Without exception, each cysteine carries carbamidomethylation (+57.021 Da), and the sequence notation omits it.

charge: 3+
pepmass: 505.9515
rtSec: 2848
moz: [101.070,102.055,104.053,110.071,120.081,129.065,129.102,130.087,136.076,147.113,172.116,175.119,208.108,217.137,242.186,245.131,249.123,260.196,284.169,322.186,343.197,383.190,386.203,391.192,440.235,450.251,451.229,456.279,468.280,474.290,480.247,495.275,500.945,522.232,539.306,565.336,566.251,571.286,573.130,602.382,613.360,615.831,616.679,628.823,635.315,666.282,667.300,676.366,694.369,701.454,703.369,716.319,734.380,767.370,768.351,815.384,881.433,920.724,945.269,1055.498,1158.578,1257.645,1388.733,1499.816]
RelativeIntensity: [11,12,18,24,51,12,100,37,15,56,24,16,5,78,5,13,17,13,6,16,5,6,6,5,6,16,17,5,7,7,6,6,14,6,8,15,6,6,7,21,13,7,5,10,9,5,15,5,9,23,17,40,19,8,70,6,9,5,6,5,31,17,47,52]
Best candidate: KGAESQDVVKDVIK (prob. 0.99)
PTMs: none
Chemical formula: C65H114N18O23
Precursor error: +1.5 ppm
Matched intensity: 37%
Bonds covered: 8 of 13
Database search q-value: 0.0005
Neutral mass: 1514.833 Da
Stretches of unproven order: G2-E4, S5-D7, D11-V12
What each peak is:
immonium Q: 101.070
immonium E: 102.055
b3-18^2+: 120.081
y1-18: 129.102
y1-17: 130.087
y1: 147.113
y2-18: 242.186
y2: 260.196
int VKD: 343.197
b4: 386.203
y4-18: 456.279
y4: 474.290
y5: 602.382
b12^2+: 628.823
b13-18^2+: 676.366
y13^2+: 694.369
y6: 701.454
b7: 716.319
b8: 815.384

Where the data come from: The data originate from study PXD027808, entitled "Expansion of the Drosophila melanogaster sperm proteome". Sample source (organism): Drosophila melanogaster. Experimental condition: strain: w1118; material: sperm from seminal vesicles; time: 7 days old; medium: cornmeal medium. Proteolysis: trypsin. Note that the instrument was Q Exactive.